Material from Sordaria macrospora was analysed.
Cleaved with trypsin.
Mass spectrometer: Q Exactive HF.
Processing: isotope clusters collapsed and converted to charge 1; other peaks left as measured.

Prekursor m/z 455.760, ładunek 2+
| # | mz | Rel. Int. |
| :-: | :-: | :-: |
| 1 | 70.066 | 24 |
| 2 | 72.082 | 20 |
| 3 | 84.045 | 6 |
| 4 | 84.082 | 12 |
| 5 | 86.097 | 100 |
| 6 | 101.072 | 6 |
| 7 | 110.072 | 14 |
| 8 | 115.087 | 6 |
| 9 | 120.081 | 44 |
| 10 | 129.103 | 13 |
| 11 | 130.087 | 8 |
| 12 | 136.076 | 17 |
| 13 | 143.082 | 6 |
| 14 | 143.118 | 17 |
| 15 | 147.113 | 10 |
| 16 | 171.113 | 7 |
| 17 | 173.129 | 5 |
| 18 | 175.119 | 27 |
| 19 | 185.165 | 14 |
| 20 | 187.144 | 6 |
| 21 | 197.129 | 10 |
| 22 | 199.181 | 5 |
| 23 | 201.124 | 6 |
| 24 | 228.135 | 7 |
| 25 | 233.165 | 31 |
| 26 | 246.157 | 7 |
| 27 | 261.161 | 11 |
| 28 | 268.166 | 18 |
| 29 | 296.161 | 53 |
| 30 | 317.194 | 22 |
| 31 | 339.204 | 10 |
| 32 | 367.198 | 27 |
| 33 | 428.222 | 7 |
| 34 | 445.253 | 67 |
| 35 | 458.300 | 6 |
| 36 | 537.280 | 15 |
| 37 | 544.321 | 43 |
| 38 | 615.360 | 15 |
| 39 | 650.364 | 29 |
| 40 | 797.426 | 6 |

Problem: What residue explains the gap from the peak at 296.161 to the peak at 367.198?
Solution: The gap is 71.037, which matches alanine (A), residue mass 71.037.

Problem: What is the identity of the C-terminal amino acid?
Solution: Residue: arginine (R).

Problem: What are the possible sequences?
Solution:
1) [Gln->pyro-Glu]-QLAAVQAAR: 0.99

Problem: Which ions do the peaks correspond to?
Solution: y1 +R = 175.119, y2 +A = 246.157, y3 +A = 317.194, y4 +Q = 445.253, y5 +V = 544.321, y6 +A = 615.360, b3 +[Gln->pyro-Glu]-QLA = 296.161, b4 +A = 367.198, y4-17 = 428.222, a1 = 84.045, a2 = 197.129, a3 = 268.166, a4 = 339.204, internal AA-28 = 115.087, internal AA = 143.082, internal AV-28 = 143.118, internal AV = 171.113, internal VQ = 228.135, imm(V) = 72.082, imm(L/I) = 86.097, imm(Q) = 101.072

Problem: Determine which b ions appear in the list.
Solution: b3 and b4.

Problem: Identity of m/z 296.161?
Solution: m/z 296.161 corresponds to b3, i.e. the first 3 residues (QLA), charge 1+.

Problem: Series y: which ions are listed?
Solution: y1, y2, y3, y4, y5 and y6.